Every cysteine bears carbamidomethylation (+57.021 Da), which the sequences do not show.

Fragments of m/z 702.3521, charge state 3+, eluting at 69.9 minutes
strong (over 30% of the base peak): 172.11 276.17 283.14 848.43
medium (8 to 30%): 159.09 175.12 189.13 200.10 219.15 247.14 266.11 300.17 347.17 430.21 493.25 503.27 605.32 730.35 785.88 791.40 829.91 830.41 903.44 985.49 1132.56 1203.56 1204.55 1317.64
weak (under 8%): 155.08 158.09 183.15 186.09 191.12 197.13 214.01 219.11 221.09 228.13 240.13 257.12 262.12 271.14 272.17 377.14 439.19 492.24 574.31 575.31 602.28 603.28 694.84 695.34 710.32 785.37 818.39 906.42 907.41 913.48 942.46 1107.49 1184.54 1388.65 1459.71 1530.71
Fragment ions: y1 at 175.12; y2 at 276.17; y4 at 492.24; y5 at 605.32; y6 at 791.40; y7 at 848.43; y8 at 985.49; y8^2+ at 493.25; y9 at 1132.56; y11 at 1317.64; y12^2+ at 694.84; y13 at 1459.71; y13^2+ at 730.35; y15^2+ at 829.91; y16^2+ at 903.44; b1 at 172.11; b2 at 300.17; y1-17 at 158.09; y7-18 at 830.41; y14-18^2+ at 785.37; y14-17^2+ at 785.88; b2-17 at 283.14; b3-17 at 430.21; a2 at 272.17; int AN at 186.09; int FA-28 at 191.12; int AQ at 200.10; int FA at 219.11; int AAN at 257.12; int AQA at 271.14; int QFA at 347.17; immonium W at 159.09; y12^2+ M+1 at 695.34
Leading candidate: [+43.0058]-KQFAQAANAFHGWLTDTR
Match confidence: medium
Other possibilities: K[+43.0058]QFAQAANAFHGWLTDTR (very low)
Observed mass: 2104.034 Da

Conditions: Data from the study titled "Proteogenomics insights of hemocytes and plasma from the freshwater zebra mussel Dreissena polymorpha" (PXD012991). The sample originates from Dreissena polymorpha. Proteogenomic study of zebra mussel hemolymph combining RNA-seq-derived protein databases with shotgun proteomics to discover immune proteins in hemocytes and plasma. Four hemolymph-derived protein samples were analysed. Digestion protease: trypsin. The experiment used Q Exactive as its mass spectrometer.